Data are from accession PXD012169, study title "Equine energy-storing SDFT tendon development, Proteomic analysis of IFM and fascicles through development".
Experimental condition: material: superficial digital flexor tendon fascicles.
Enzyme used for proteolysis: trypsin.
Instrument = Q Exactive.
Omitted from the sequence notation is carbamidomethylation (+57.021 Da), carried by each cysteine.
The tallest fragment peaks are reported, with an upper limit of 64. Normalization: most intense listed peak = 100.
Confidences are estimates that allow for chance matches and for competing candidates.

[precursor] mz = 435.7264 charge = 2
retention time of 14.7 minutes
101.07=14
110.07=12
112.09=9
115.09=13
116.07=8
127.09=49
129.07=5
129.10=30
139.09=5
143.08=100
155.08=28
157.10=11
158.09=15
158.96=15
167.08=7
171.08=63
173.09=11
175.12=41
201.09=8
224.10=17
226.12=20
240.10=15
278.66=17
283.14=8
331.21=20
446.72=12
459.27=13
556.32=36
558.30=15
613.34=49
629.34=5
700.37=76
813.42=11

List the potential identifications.
GP[Oxidation]SGPQGVR
Estimated confidence: high

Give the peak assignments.
| m/z | ion |
|---|---|
| 175.12 | y1 |
| 331.21 | y3 |
| 459.27 | y4 |
| 556.32 | y5 |
| 278.66 | y5++ |
| 613.34 | y6 |
| 700.37 | y7 |
| 813.42 | y8 |
| 171.08 | b2 |
| 158.09 | y1-NH3 |
| 240.10 | b3-H2O |
| 143.08 | a2 |
| 127.09 | int. GP-CO |
| 129.10 | int. GV-CO |
| 155.08 | int. GP |
| 157.10 | int. GV |
| 173.09 | int. P[Oxidation]S-CO |
| 201.09 | int. P[Oxidation]S |
| 226.12 | int. PQ |
| 283.14 | int. GPQ |
| 101.07 | Imm-Q |
| 112.09 | Imm-R-NH3 |

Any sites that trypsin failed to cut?
No, none.

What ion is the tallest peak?
Assignment for m/z 143.08: a2, i.e. the first 2 residues (GP), charge 1+, minus CO.

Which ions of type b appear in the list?
b2.

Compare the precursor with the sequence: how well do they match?
The calculated m/z equals 435.7250; accordingly, the error equals +3.1 ppm.